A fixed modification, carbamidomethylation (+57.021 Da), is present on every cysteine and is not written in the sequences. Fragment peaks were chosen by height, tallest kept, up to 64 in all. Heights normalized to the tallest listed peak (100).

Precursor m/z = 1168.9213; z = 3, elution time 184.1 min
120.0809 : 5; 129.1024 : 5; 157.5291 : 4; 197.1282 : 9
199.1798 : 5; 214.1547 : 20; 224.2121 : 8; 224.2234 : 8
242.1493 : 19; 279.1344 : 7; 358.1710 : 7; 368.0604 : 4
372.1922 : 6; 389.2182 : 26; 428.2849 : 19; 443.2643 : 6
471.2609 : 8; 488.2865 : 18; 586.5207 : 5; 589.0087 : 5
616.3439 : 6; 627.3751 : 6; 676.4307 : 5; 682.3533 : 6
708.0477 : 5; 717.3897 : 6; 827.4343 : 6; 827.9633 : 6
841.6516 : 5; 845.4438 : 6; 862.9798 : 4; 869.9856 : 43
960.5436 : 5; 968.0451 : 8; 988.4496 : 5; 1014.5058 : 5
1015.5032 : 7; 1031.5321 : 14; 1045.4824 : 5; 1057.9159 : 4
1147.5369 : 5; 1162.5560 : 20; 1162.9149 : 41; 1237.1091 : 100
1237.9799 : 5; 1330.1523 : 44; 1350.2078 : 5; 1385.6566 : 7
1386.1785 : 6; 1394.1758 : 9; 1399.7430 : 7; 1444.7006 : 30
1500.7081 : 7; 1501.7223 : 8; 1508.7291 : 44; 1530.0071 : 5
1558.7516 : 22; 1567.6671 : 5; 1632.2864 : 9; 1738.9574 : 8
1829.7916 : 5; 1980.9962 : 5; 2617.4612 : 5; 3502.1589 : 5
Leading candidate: QLFVQTQWPSNQDYDSIMAQTGLPRPEVVR isolated at M+1
How sure: good
Calculated mass: 3502.7303 Da | Intensity explained: 58% | From protein: Zinc fingers and homeoboxes protein 3 (ZHX3, Q9H4I2) | Residues: 781-810 | Organism: Homo sapiens | Measured neutral mass: 3503.742 Da (M+1 peak) | Stretches of unproven order: Q1-L2, P9-P26, E27-R30
Fragment matches:
120.0809 : 5 immonium F; 129.1024 : 5 n/a; 157.5291 : 4 n/a; 197.1282 : 9 n/a
199.1798 : 5 n/a; 214.1547 : 20 a2; 224.2121 : 8 n/a; 224.2234 : 8 n/a
242.1493 : 19 b2; 279.1344 : 7 n/a; 358.1710 : 7 int(QTQ); 368.0604 : 4 n/a
372.1922 : 6 b3-NH3; 389.2182 : 26 b3; 428.2849 : 19 n/a; 443.2643 : 6 n/a
471.2609 : 8 b4-NH3; 488.2865 : 18 b4; 586.5207 : 5 n/a; 589.0087 : 5 n/a
616.3439 : 6 b5; 627.3751 : 6 n/a; 676.4307 : 5 n/a; 682.3533 : 6 n/a
708.0477 : 5 n/a; 717.3897 : 6 b6; 827.4343 : 6 b7-H2O; 827.9633 : 6 n/a
841.6516 : 5 n/a; 845.4438 : 6 b7; 862.9798 : 4 n/a; 869.9856 : 43 n/a
960.5436 : 5 n/a; 968.0451 : 8 n/a; 988.4496 : 5 n/a; 1014.5058 : 5 b8-NH3
1015.5032 : 7 y18-NH3++; 1031.5321 : 14 b8; 1045.4824 : 5 n/a; 1057.9159 : 4 n/a
1147.5369 : 5 n/a; 1162.5560 : 20 n/a; 1162.9149 : 41 prec-NH3+++; 1237.1091 : 100 y22++
1237.9799 : 5 n/a; 1330.1523 : 44 y23++; 1350.2078 : 5 n/a; 1385.6566 : 7 y24-NH3++
1386.1785 : 6 n/a; 1394.1758 : 9 y24++; 1399.7430 : 7 n/a; 1444.7006 : 30 y25++
1500.7081 : 7 n/a; 1501.7223 : 8 b26++; 1508.7291 : 44 y26++; 1530.0071 : 5 n/a
1558.7516 : 22 n/a; 1567.6671 : 5 n/a; 1632.2864 : 9 n/a; 1738.9574 : 8 n/a
1829.7916 : 5 n/a; 1980.9962 : 5 n/a; 2617.4612 : 5 n/a; 3502.1589 : 5 n/a

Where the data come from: Origin (species): Homo sapiens. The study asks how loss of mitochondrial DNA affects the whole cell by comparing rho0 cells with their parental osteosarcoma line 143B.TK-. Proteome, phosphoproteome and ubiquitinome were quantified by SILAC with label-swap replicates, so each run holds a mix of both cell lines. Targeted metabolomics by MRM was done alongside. Sample details: material: cells; strain: 143B.TK- and its rho0 derivative (mixed); method: SILAC labelling, Q Exactive; silac mix: rho0 cells versus parental 143B.TK- cells. Enzymatic digestion was performed using trypsin. The method of fragmentation was HCD.